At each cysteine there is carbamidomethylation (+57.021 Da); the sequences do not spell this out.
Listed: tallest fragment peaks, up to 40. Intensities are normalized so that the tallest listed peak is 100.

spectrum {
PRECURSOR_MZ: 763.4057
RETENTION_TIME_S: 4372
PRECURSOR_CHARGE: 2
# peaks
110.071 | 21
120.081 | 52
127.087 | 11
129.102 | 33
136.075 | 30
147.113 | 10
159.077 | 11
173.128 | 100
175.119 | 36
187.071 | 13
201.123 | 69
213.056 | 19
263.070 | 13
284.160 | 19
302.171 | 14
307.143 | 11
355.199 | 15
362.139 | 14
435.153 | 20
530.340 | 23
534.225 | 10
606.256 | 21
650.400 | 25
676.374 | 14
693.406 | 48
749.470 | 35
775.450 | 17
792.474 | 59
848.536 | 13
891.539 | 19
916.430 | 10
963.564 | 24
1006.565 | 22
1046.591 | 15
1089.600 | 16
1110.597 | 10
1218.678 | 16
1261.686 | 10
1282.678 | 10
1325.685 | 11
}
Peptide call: TVTAM[+15.9949]DVVYALK[+43.0058]R 90%
PTMs: oxidation on M5 and carbamylation on K12; Formula: C66H112N18O21S; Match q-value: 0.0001; Order not fixed by the main ion series: T1-V2, A4-M5, A10-K12
Identified fragments: 136.075 imm Y, 173.128 a2, 175.119 y1, 201.123 b2, 263.070 internal M[+15.9949]D, 284.160 b3-H2O, 302.171 b3, 355.199 b4-H2O, 362.139 internal M[+15.9949]DV, 435.153 internal TAM[+15.9949]D, 530.340 y4, 676.374 y5-NH3, 693.406 y5, 775.450 y6-NH3, 792.474 y6, 891.539 y7, 1006.565 y8, 1089.600 y9-CH4SO, 1261.686 y11-CH4SO, 1325.685 y11

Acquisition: The biological material was derived from Dreissena polymorpha. Digestion protease: trypsin. MS/MS acquired on Q Exactive.